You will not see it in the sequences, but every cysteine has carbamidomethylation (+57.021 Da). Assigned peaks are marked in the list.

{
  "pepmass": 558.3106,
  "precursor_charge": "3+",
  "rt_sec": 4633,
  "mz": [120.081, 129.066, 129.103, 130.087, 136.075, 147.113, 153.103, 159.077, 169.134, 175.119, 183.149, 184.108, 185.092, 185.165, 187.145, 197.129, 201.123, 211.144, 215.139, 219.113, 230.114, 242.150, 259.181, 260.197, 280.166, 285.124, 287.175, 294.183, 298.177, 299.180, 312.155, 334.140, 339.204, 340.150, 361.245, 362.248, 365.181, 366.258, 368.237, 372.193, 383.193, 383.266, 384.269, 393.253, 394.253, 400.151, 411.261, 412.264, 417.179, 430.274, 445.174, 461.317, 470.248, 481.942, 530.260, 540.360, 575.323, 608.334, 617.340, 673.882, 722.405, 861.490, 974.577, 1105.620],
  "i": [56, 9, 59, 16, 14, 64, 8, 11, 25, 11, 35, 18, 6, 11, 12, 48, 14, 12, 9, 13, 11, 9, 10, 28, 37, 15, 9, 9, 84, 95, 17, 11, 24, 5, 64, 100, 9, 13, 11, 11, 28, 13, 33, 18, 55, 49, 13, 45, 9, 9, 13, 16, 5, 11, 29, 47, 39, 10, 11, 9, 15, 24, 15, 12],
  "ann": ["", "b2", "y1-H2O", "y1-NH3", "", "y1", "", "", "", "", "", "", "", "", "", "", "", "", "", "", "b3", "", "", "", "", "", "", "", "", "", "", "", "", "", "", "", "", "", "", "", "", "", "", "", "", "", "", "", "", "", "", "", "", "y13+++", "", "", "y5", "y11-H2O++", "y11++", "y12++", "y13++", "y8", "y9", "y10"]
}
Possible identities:
1. AGTPLQMLSAKPSLMK (0.98)
Modified residues: none
Formula: C73H129N19O21S2
Calculated mass: 1671.9052 Da
Error: +2.9 ppm
Protein match: Arsenate reductase related protein (Pden_4041, A1B9B3)
Location: 67-82
Protein's organism: Paracoccus denitrificans
Neutral mass: 1671.910 Da

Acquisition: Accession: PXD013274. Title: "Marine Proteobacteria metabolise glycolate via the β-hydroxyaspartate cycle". Organism: Paracoccus denitrificans PD1222. Experimental condition: strain: PD1222; material: cells; time: mid-exponential phase; extract: SDS lysate, tryptic peptides (SP3). The proteins underwent trypsin digestion. Instrument: Q Exactive.